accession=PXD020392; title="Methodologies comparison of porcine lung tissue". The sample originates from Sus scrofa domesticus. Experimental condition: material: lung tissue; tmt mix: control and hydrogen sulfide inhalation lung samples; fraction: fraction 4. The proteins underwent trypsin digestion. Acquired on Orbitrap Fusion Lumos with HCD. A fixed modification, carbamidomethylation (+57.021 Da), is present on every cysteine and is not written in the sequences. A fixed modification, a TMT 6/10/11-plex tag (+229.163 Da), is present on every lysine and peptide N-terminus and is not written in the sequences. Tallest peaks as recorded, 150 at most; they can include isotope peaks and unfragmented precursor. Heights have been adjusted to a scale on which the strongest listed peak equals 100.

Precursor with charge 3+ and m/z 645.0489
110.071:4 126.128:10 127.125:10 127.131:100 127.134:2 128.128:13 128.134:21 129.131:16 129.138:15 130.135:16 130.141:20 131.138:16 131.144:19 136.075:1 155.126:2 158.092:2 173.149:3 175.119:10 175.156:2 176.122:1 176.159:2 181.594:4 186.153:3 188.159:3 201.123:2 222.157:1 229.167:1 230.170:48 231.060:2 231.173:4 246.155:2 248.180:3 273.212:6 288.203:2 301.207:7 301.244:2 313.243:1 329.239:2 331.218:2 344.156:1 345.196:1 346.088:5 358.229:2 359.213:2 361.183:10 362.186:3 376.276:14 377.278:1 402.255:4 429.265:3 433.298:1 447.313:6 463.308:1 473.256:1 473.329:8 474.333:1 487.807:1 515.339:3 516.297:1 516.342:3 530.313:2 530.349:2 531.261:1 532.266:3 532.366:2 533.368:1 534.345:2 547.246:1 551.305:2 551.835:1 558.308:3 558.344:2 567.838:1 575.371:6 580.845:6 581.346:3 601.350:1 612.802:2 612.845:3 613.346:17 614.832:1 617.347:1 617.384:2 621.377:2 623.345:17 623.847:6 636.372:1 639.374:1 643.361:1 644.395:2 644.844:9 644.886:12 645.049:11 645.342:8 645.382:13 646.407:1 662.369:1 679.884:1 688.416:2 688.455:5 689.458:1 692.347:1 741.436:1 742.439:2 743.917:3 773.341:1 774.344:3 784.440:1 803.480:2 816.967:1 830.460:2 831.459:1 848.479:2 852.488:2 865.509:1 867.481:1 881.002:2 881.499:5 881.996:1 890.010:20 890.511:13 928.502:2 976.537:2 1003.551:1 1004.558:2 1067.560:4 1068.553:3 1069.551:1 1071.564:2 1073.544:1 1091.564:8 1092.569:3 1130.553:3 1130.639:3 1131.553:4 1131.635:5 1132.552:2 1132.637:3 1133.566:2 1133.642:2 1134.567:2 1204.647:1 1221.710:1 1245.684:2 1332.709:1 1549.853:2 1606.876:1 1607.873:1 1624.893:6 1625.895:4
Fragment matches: reporter = 127.13; cleaved tag = 230.17; reporter = 128.13; reporter = 130.14; reporter = 131.14; b7^2+ = 623.35; reporter = 131.14; reporter = 130.14; reporter = 129.13; reporter = 129.14; y1 = 376.28; reporter = 128.13; parent^3+ isotope = 645.38; parent^3+ = 645.05; reporter = 126.13; reporter = 127.13; b7^2+ isotope = 623.85; y3 = 575.37; y2 = 447.31; y4 = 688.46; b6 = 1131.64; b3^2+ = 402.26; cleaved tag isotope = 231.17; b6 isotope = 1132.64; b9^2+ = 743.92; y8 = 1130.64; b7 = 1245.68; reporter = 127.13; b6 2nd isotope = 1133.64; y3-17 = 558.34; parent-17^3+ = 639.37; y4 isotope = 689.46; y1 isotope = 377.28; b7-17^2+ = 614.83; b8^2+ = 679.88
Sequences that fit:
- KESAEQNLQAK (prob. 99%)
Mods: only the fixed ones | Monoisotopic mass: 1932.1249 Da | Mass error: -0.0 ppm | Matched intensity: 55% | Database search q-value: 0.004 | Species: Sus scrofa | Peptide ends: one end was not made by the enzyme